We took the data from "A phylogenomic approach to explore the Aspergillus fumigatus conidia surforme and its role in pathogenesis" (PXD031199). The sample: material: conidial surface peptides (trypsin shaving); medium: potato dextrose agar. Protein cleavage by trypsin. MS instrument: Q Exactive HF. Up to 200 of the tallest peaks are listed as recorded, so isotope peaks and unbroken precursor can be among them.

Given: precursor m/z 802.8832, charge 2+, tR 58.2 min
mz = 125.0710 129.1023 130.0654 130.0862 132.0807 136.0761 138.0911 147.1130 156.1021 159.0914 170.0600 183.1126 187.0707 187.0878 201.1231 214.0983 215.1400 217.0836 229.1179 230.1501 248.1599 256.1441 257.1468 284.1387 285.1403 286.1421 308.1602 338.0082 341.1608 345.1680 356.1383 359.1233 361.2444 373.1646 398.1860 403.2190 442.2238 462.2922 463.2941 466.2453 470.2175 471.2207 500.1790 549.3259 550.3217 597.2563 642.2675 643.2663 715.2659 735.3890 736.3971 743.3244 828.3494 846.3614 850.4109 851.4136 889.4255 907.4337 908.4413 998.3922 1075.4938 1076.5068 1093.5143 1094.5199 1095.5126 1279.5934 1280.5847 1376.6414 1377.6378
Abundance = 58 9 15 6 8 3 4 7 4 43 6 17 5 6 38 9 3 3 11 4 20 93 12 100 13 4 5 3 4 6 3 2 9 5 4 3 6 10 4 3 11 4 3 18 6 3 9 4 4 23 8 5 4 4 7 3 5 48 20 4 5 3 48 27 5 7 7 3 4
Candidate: EVPWWGDGESTLTK
Chance of being right: 0.99
Alternative assignments: -
Calculated monoisotopic mass: 1603.7518 Da
Share of listed intensity explained: 77%
Backbone bonds with an ion: 11 of 13
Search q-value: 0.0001
Precursor neutral mass: 1603.752 Da
Residues the ladder does not order: E1-V2, G8-E9
Labelled peaks: {"129.1023": "y1-H2O", "130.0862": "y1-NH3", "147.1130": "y1", "159.0914": "imm W", "187.0707": "internal-GE", "201.1231": "a2", "215.1400": "internal-TL", "217.0836": "internal-ES", "229.1179": "b2", "230.1501": "y2-H2O", "248.1599": "y2", "256.1441": "internal-PW-CO", "257.1468": "internal-PW-CO isotope", "284.1387": "internal-PW", "285.1403": "internal-PW isotope", "286.1421": "internal-PW 2nd isotope", "308.1602": "b3-H2O", "345.1680": "internal-WW-CO", "361.2444": "y3", "373.1646": "internal-WW", "403.2190": "internal-STLT", "462.2922": "y4", "463.2941": "y4 isotope", "470.2175": "internal-PWW", "471.2207": "internal-PWW isotope", "549.3259": "y5", "642.2675": "internal-PWWGD", "643.2663": "internal-PWWGD isotope", "735.3890": "y7", "736.3971": "y7 isotope", "850.4109": "y8", "851.4136": "y8 isotope", "889.4255": "y9-H2O", "907.4337": "y9", "908.4413": "y9 isotope", "1075.4938": "y10-H2O", "1093.5143": "y10", "1094.5199": "y10 isotope", "1279.5934": "y11", "1376.6414": "y12", "1377.6378": "y12 isotope"}